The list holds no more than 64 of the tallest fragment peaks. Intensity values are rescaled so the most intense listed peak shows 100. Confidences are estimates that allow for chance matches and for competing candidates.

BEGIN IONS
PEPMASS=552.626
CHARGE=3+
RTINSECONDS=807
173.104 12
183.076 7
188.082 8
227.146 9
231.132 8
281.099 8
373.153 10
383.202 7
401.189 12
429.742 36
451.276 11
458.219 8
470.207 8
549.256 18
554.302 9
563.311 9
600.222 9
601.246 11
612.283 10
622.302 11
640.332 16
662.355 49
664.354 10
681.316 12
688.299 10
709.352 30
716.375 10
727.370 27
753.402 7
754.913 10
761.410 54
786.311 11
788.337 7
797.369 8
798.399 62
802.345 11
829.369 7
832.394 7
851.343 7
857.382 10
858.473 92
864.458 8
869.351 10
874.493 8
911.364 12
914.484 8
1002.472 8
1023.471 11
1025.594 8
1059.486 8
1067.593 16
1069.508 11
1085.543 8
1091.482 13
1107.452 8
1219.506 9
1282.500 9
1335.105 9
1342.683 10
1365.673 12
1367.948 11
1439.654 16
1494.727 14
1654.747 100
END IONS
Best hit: KPGDLESAPVLRTSGE (good)
PTMs: none
Elemental formula: C70H118N20O26
Monoisotopic mass: 1654.8526 Da
Share of listed intensity explained: 41%
Bond coverage: 7 of 15
Protein match: Cation-independent mannose-6-phosphate receptor (IGF2R, P11717)
Protein positions: 587-602
Taxon: Homo sapiens
Neutral mass: 1654.856 Da
Annotation:
429.742 y8(2+)
549.256 y5
554.302 b11(2+)
622.302 b6-H2O
640.332 b6
662.355 y6
709.352 b7-H2O
727.370 b7
754.913 b15(2+)
761.410 y7
798.399 b8
858.473 y8

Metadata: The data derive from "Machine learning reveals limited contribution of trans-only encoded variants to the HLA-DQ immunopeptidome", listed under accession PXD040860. Taxonomy: Homo sapiens. Sample details: run type: fraction series; strain: IHW09052; material: HLA-homozygous B lymphoblastoid cells; medium: RPMI with 15% fetal bovine serum and sodium pyruvate; extract: HLA-DQ-bound peptides (SPVL3 antibody affinity eluate); fraction: RP-HPLC fraction 18. No enzymatic digestion preceded the measurement of these peptides. For these measurements the instrument was TripleTOF 5600.